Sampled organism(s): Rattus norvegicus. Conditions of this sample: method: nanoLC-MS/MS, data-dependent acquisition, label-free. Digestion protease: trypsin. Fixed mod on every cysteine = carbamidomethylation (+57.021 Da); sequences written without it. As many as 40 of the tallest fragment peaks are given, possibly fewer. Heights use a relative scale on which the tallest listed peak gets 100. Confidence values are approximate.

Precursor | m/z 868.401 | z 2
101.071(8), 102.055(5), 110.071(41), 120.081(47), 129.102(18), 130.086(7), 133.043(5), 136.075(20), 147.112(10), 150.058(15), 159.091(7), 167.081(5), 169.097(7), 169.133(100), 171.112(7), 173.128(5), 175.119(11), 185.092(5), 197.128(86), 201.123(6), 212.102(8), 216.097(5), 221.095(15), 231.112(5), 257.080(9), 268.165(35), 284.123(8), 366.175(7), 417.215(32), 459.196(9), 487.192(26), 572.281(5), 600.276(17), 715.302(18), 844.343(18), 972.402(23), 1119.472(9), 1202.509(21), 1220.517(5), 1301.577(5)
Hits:
1. DSFHLDEQFTVPVAM	high
Molecular formula: C78H114N18O25S
Theoretical neutral mass: 1734.7923 Da
Matched intensity: 81%
Bond coverage: 10 of 14
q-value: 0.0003
Organism: Rattus norvegicus
Precursor neutral mass: 1734.787 Da
Peptide ends: one end was not made by the enzyme
Matched peaks: 169.133 internal-VP-CO, 197.128 internal-VP, 120.081 immonium F, 110.071 immonium H, 268.165 internal-PVA, 417.215 y4, 487.192 b4, 972.402 b8, 1202.509 b10-H2O, 715.302 b6, 844.343 b7, 600.276 b5, 221.095 y2, 150.058 y1, 1119.472 b9, 459.196 a4, 101.071 immonium Q, 171.112 internal-VA, 366.175 internal-HLD, 201.123 internal-TV, 102.055 immonium E, 1301.577 b11-H2O, 1220.517 b10, 572.281 a5, 173.128 internal-TV-CO